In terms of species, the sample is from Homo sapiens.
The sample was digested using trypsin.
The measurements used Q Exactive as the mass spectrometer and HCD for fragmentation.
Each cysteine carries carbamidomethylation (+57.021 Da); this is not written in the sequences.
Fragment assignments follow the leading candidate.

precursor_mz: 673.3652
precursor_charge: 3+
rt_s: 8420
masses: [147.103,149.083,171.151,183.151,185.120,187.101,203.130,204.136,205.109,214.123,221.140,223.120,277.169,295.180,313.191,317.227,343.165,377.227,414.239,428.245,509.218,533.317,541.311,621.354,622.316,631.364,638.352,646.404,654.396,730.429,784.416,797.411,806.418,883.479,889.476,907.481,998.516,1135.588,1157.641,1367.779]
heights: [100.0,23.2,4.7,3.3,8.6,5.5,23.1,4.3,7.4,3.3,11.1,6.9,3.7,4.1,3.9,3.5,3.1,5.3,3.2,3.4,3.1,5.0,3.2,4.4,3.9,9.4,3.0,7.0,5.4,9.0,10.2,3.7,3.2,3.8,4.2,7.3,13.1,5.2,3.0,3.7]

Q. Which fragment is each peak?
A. y3 (377.227); y5 (621.354); y6 (784.416); y7 (883.479); y8 (998.516); b5 (533.317); b6 (646.404); b7 (806.418); b8 (907.481); b10 (1135.588); b8-18 (889.476); a2 (183.151)

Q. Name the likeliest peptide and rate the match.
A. LPQPPICTIDVYMIMVK (confidence 99%)

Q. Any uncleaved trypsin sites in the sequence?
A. Missed sites: 0.

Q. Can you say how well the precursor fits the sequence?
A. +14.2 ppm, based on a calculated m/z of 673.3556.